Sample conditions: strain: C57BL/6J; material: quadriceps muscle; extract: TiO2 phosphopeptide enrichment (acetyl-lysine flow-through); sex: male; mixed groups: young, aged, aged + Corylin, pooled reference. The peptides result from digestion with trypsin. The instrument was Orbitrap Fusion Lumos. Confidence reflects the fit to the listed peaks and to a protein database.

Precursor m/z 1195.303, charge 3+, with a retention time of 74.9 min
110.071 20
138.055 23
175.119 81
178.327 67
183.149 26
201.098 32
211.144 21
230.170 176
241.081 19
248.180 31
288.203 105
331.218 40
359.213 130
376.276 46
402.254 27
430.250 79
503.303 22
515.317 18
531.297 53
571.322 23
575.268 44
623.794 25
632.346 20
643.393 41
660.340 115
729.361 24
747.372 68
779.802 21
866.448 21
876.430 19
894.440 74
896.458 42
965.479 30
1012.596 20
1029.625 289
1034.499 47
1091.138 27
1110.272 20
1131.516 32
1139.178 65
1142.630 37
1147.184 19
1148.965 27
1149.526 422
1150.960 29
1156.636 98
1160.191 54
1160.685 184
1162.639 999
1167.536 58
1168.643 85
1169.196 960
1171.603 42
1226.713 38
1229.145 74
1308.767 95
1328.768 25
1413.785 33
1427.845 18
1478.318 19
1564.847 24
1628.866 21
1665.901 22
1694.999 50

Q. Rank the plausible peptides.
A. (tmt)-EATESFAS(ph)DPILYRPVAVALDTK(tmt)GPEIR - near certain

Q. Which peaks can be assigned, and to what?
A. y1 = 175.12, PI-CO internal = 183.15, PI internal = 211.14, cleaved tag = 230.17, y2 = 288.20, a1 = 331.22, b1 = 359.21, a2 = 402.25, b2 = 430.25, a3 = 503.30, y7²⁺ = 515.32, b3 = 531.30, y5 = 571.32, a4 = 632.35, PILYR internal = 643.39, b4 = 660.34, b5-H2O = 729.36, b5 = 747.37, a6 = 866.45, b6-H2O = 876.43, b6 = 894.44, b14-H3PO4²⁺ = 896.46, b7 = 965.48, y7-NH3 = 1012.60, y7 = 1029.63, b8-H3PO4 = 1034.50, b9-H3PO4 = 1149.53, y19-H2O²⁺ = 1160.19, y19-NH3²⁺ = 1160.69, precursor-H3PO4³⁺ = 1162.64, y19²⁺ = 1169.20, y20²⁺ = 1226.71, b21-H3PO4²⁺ = 1229.15, y10 = 1328.77, y24-H3PO4²⁺ = 1413.79, y11 = 1427.85, y25-H3PO4²⁺ = 1478.32, y14 = 1695.00